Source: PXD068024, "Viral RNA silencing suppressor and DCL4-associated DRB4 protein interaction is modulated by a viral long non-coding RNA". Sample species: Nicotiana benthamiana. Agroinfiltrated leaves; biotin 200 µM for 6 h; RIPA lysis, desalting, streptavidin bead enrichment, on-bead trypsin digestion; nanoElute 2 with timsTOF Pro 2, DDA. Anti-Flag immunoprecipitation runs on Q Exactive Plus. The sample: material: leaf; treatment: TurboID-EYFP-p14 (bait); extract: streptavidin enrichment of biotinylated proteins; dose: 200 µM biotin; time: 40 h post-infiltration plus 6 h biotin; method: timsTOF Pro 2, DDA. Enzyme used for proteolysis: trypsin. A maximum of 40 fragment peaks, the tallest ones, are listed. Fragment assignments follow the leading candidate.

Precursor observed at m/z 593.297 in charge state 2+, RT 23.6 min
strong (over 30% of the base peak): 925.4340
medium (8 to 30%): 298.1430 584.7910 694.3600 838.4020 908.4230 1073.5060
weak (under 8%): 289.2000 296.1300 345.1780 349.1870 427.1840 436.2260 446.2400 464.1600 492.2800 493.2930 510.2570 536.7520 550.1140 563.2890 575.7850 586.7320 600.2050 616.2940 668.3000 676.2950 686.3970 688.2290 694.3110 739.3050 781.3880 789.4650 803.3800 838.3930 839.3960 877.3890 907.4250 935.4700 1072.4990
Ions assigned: 694.3600 (y6); 781.3880 (y7); 838.4020 (y8); 925.4340 (y9); 1072.4990 (y10); 536.7520 (y10++); 694.3110 (b7); 907.4250 (y9-H2O); 908.4230 (y9-NH3); 676.2950 (b7-H2O); 584.7910 (parent-NH3++)
Candidate: IFSGSSDGFIR
Match confidence: 0.99
Runners-up: none in contention
Modifications: none
Theoretical neutral mass: 1184.5826 Da
Bonds covered: 6 of 10
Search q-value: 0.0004
Order taken from the database: S6-D7, G8-R11